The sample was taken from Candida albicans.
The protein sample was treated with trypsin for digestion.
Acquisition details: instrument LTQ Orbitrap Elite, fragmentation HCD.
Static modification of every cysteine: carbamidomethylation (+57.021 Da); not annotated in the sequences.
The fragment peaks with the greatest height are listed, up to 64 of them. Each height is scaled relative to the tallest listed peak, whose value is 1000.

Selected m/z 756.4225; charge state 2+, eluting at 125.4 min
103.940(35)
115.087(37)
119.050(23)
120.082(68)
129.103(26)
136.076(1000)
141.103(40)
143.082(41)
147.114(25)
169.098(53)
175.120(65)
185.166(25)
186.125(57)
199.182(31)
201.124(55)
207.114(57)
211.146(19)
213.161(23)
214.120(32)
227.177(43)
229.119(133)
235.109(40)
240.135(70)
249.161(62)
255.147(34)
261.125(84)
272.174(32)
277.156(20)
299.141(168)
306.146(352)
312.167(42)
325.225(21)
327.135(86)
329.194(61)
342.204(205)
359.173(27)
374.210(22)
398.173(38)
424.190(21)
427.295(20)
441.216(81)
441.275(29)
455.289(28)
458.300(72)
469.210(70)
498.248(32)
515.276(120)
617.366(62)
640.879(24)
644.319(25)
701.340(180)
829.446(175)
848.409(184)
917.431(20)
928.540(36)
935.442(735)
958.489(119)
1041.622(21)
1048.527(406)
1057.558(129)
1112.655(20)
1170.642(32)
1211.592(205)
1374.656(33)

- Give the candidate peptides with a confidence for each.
  * IDLLVEPDVLTER (high, 99%)

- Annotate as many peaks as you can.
  175.120: y1, 617.366: y5, 829.446: y7, 958.489: y8, 1057.558: y9, 1170.642: y10, 229.119: b2, 342.204: b3, 455.289: b4, 201.124: a2, 427.295: a4